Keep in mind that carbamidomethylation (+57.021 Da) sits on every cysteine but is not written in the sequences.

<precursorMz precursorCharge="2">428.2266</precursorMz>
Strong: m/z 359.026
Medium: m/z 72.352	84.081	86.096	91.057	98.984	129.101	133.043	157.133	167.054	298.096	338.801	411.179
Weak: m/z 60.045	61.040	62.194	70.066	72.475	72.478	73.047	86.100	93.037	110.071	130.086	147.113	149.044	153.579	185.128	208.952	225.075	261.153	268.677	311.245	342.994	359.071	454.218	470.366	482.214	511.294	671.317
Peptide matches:
- ALCHINK (0.70)
Fragment ions: immonium K-NH3 = 84.081, immonium L/I = 86.096, immonium H = 110.071, y1-H2O = 129.101, y1-NH3 = 130.086, immonium C(cam) = 133.043, y1 = 147.113, a2 = 157.133, b2 = 185.128, y2 = 261.153, int(LCH) = 411.179, a4 = 454.218, b4 = 482.214, y4 = 511.294, y5 = 671.317

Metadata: The sample material stems from Nitrospira moscoviensis. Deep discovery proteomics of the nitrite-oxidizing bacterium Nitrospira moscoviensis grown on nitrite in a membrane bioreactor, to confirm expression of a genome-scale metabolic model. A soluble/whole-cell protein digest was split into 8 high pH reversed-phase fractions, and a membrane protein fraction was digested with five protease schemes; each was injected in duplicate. The sample: run type: fraction series; strain: M-1; genome: NZ_CP011801.1; material: cells; medium: NOB mineral salts medium with nitrite; setting: membrane bioreactor, steady state; extract: soluble protein fraction, high pH reversed-phase fractionated; fraction: high pH fraction 4. Protease: trypsin. Recorded on Q Exactive.